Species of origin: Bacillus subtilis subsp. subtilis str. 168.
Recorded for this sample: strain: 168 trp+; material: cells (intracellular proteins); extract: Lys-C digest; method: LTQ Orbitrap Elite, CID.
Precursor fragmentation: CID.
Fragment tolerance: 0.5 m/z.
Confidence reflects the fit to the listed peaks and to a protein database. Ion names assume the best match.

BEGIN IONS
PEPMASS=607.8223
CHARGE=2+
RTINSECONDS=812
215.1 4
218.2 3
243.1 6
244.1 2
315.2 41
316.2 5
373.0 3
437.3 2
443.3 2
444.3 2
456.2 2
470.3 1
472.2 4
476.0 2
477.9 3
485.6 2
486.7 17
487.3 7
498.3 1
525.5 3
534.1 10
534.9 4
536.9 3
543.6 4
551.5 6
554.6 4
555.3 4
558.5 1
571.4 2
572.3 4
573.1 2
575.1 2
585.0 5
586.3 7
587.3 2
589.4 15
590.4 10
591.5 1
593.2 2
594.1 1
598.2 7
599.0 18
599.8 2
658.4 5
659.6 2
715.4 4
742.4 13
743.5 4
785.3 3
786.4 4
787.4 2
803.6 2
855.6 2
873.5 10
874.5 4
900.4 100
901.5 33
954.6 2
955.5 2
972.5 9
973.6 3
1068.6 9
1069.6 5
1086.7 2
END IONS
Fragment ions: 215.1 a2; 218.2 y2; 243.1 b2; 315.2 y3; 486.7 y9 2+; 551.5 y10 2+; 586.3 y5; 587.3 y5 iso1; 599.0 p-H2O 2+; 715.4 y6; 785.3 b7; 786.4 y7; 787.4 y7 iso1; 873.5 y8; 874.5 y8 iso1; 900.4 b8; 901.5 b8 iso1; 972.5 y9; 973.6 y9 iso1; 1068.6 b10; 1069.6 b10 iso1
Candidate: IEVSAERDPAK (99%)
Mass error: -0.2 ppm
Intensity explained: 65%
Bond coverage: 10 of 10
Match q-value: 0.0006
Source protein: Glyceraldehyde-3-phosphate dehydrogenase 1 (gapA, P09124)
Residues: 72-82
Specificity: one end was not made by the enzyme